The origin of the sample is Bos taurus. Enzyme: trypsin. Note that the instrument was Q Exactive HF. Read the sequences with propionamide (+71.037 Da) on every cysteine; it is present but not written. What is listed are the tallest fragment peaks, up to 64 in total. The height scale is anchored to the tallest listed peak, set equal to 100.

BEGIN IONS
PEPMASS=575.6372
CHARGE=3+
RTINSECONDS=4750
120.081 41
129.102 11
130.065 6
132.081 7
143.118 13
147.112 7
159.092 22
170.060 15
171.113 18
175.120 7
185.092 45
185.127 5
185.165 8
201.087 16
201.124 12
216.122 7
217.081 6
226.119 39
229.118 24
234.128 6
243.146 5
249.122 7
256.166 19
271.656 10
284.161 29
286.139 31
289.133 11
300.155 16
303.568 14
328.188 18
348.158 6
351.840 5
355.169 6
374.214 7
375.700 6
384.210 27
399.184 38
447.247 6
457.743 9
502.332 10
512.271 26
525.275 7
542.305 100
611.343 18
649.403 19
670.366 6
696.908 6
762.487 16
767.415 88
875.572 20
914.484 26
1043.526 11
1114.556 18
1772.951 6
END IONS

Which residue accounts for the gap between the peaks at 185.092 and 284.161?
The peaks are 99.069 apart, matching valine (V) with residue mass 99.068.

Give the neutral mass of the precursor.
That works out to 1723.890 Da: (m/z − 1.00728) × 3.

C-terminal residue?
Arginine, R.

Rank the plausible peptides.
[+42.0106]-AAVDLVAEFPQPAGAAR
Confidence: firm

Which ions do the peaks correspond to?
120.081 imm(F), 143.118 internal AV-CO, 171.113 internal AV, 175.120 y1, 185.092 b2, 201.087 internal AE, 201.124 internal DL-CO, 226.119 internal PQ, 229.118 internal DL, 256.166 a3, 271.656 y6(2+), 284.161 b3, 286.139 internal AVD, 300.155 internal VAE, 328.188 internal VDL, 348.158 internal AEF, 374.214 y4, 375.700 y8-NH3(2+), 384.210 y8(2+), 399.184 b4, 457.743 y9(2+), 512.271 b5, 525.275 y6-NH3, 542.305 y6, 611.343 b6, 670.366 y7, 767.415 y8, 914.484 y9, 1043.526 y10, 1114.556 y11

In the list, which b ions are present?
b2, b3, b4, b5 and b6.

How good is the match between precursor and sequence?
The calculated m/z equals 575.6371; accordingly, the error equals +0.3 ppm.